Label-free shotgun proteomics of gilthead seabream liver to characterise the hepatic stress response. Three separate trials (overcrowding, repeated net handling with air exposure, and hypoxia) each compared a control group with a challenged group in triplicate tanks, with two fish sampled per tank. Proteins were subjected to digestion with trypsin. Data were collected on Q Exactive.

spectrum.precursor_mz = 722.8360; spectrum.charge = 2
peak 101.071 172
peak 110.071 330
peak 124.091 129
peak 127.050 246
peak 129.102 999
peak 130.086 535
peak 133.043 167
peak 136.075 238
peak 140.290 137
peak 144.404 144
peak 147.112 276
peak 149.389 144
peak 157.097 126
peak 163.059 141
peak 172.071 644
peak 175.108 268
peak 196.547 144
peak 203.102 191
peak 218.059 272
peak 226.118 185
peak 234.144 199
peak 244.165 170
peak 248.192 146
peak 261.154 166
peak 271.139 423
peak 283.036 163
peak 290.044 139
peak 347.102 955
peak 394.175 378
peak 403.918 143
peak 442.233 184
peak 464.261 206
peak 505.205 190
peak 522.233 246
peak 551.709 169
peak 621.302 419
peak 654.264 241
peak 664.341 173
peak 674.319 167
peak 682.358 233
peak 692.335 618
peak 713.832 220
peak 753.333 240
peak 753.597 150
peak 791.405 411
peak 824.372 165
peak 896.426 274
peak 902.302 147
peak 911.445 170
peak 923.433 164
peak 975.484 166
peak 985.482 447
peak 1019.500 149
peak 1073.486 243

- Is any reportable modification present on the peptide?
  Yes, record carbamidomethylation on C1 and carbamidomethylation on C11.

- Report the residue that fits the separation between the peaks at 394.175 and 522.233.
  gap=128.058; residue=glutamine (Q); residue mass=128.059

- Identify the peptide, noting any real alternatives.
  C[Carbamidomethyl]GEIGHVAVQC[Carbamidomethyl]SK
P(correct): 0.99
Runners-up: n/a

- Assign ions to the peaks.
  [(147.112, "y1 +K"), (234.144, "y2 +S"), (394.175, "y3 +C[Carbamidomethyl]"), (522.233, "y4 +Q"), (621.302, "y5 +V"), (692.335, "y6 +A"), (791.405, "y7 +V"), (985.482, "y9 +GH"), (218.059, "b2 +C[Carbamidomethyl]G"), (347.102, "b3 +E"), (654.264, "b6 +IGH"), (753.333, "b7 +V"), (824.372, "b8 +A"), (923.433, "b9 +V"), (129.102, "y1-H2O"), (130.086, "y1-NH3"), (505.205, "y4-NH3"), (911.445, "y8-NH3"), (133.043, "a1"), (713.832, "precursor-H2O++"), (101.071, "Q immonium"), (110.071, "H immonium")]